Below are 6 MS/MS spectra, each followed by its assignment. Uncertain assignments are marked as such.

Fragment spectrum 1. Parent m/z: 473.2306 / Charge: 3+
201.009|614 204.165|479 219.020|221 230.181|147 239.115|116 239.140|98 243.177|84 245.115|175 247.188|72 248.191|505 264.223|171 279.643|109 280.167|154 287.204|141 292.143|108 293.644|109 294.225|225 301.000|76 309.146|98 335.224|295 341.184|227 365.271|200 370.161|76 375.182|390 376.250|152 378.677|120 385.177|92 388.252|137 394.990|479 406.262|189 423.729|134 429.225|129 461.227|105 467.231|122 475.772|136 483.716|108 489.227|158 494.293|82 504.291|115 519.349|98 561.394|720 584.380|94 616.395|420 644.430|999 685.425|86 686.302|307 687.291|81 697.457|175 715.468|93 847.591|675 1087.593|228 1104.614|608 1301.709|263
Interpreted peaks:
y2: 248.191
y3: 335.224
y4: 406.262
y5: 519.349
y6: 616.395
y2-H2O: 230.181
y4-H2O: 388.252
y7-H3PO4: 685.425
y9-H3PO4^2: 475.772
y10-H3PO4^2: 504.291
y11-H3PO4: 1104.614
b5-H2O: 489.227
b5-H2O^2: 245.115
b6-H2O^2: 309.146
parent-H2O^3: 467.231
PGH internal: 292.143
Top candidate: QSPGHQS[+79.9663]PLASPK[+4.0251]
Confidence: high
Competing matches: QS[+79.9663]PGHQSPLASPK[+4.0251] (very low)
The site of the modification is ambiguous.

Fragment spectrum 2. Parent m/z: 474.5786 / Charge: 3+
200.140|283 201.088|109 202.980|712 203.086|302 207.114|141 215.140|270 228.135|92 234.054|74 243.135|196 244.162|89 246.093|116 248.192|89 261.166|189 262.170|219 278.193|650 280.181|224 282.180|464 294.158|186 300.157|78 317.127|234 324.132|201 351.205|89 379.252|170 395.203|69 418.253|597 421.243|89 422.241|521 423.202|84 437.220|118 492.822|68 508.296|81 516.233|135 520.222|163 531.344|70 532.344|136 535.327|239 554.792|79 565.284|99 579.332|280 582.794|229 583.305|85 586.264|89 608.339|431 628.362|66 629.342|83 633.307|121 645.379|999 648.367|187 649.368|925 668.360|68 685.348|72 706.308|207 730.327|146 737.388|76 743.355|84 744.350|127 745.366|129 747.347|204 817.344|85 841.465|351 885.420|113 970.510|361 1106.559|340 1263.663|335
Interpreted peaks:
y2: 280.181
y3: 379.252
y4: 508.296
y5: 579.332
y7: 841.465
y7^2: 421.243
y8: 970.510
y10^2: 582.794
y11: 1263.663
y2-H2O: 262.170
y10^2 iso1: 583.305
Top candidate: SAVGHEYVAEVEK[+4.0251]
Confidence: very high
Competing matches: none found

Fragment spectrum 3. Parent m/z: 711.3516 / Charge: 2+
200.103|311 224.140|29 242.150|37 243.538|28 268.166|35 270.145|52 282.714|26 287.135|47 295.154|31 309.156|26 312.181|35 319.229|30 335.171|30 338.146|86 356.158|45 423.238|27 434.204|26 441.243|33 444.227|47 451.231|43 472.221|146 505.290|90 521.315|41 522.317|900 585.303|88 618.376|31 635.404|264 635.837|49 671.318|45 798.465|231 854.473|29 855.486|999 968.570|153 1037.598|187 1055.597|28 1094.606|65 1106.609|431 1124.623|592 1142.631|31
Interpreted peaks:
y2: 312.181
y4: 522.317
y5: 635.404
y6: 798.465
y7: 855.486
y8: 968.570
b2: 200.103
b3: 287.135
y2-NH3: 295.154
y4-NH3: 505.290
y5-NH3: 618.376
y9-H3PO4: 1037.598
y10-H3PO4: 1124.623
b4-H3PO4: 356.158
Top candidate: AQSS[+79.9663]LGYIPLMR[+6.0201]
Confidence: high
Competing matches: AQS[+79.9663]SLGYIPLMR[+6.0201] (very low)
The site of the modification is ambiguous.

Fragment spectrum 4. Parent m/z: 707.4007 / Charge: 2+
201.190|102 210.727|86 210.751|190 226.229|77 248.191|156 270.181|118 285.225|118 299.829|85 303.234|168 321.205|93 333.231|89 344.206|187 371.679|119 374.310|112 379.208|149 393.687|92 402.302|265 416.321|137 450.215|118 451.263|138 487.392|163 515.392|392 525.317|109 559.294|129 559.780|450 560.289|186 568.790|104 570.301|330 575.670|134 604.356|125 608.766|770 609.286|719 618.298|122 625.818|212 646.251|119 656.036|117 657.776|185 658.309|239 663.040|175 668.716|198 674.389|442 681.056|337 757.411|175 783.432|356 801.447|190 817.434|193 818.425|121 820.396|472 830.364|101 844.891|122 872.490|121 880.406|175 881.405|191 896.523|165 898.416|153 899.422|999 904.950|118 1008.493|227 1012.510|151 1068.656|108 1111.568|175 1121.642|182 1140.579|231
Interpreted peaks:
y2: 248.191
y9: 899.422
y9^2: 450.215
y10: 1012.510
y11: 1111.568
b3: 303.234
b4: 402.302
b5: 515.392
y9-H3PO4: 801.447
y9-H2O: 881.405
b3-H2O: 285.225
b12-H3PO4: 1068.656
a4: 374.310
a5: 487.392
AVV internal: 270.181
Top candidate: K[+4.0251]AVVLPGGTATS[+79.9663]PK[+4.0251]
Confidence: low
Competing matches: K[+4.0251]AVVLPGGT[+79.9663]ATSPK[+4.0251] (very low); K[+4.0251]AVVLPGGTAT[+79.9663]SPK[+4.0251] (very low)
The site of the modification is ambiguous.

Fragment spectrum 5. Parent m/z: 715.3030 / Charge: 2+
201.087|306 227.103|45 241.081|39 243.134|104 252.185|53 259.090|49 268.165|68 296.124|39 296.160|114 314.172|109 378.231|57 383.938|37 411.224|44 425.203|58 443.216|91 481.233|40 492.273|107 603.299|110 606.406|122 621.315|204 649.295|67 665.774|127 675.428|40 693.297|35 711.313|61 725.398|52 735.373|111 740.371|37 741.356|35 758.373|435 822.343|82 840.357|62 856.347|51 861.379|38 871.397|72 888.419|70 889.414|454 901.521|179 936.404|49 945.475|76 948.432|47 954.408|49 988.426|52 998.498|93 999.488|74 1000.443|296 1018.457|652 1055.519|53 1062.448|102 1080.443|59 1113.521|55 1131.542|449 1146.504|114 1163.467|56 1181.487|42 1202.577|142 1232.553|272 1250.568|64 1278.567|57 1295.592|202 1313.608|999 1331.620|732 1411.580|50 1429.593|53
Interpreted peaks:
y2: 252.185
y7: 856.347
b2: 201.087
b3: 314.172
b4: 443.216
b6: 711.313
b7: 840.357
b8: 954.408
y4-H3PO4: 378.231
y5-H3PO4: 492.273
y6-H3PO4: 621.315
y7-H3PO4: 758.373
y8-H3PO4: 889.414
y9-H3PO4: 1018.457
y10-H3PO4: 1131.542
y11-H3PO4: 1202.577
b3-H2O: 296.160
b4-H2O: 425.203
b6-H2O: 693.297
b7-H2O: 822.343
b10-H3PO4: 1080.443
b11-H3PO4: 1181.487
parent: 1429.593
IE internal: 243.134
Top candidate: EAIEMHENGS[+79.9663]TK[+4.0251]
Confidence: high
Competing matches: none found

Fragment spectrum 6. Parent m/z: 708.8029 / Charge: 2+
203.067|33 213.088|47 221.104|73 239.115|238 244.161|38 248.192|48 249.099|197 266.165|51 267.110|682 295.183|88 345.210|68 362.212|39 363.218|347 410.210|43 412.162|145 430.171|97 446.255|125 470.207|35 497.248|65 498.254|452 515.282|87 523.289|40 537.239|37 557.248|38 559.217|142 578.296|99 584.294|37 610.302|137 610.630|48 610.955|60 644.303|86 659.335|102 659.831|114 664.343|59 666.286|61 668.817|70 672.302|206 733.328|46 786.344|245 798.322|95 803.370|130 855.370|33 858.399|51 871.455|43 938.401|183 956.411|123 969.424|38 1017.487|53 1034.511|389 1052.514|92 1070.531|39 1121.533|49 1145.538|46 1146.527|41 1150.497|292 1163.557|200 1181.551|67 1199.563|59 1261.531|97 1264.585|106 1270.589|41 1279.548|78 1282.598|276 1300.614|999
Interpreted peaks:
y2: 266.165
y3: 363.218
y7: 858.399
y9: 1150.497
y10: 1279.548
b2: 267.110
b3: 430.171
b4: 559.217
b5: 672.302
b6: 786.344
y3-H2O: 345.210
y4-H3PO4: 446.255
y8-H2O: 969.424
y9-H3PO4: 1052.514
y10-H3PO4: 1181.551
y10-H2O: 1261.531
b2-H2O: 249.099
b3-H2O: 412.162
b7-H2O: 855.370
b8-H3PO4: 956.411
a2: 239.115
a5: 644.303
PD internal: 213.088
Top candidate: HEYELNST[+79.9663]PDK[+4.0251]
Confidence: high
Competing matches: HEYELNS[+79.9663]TPDK[+4.0251] (very low)
The site of the modification is ambiguous.

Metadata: The specimen is from Homo sapiens. Proteins were cut into peptides with trypsin. Instrument used: Q Exactive HF-X. Note that fragments of known charge are reported as if singly charged.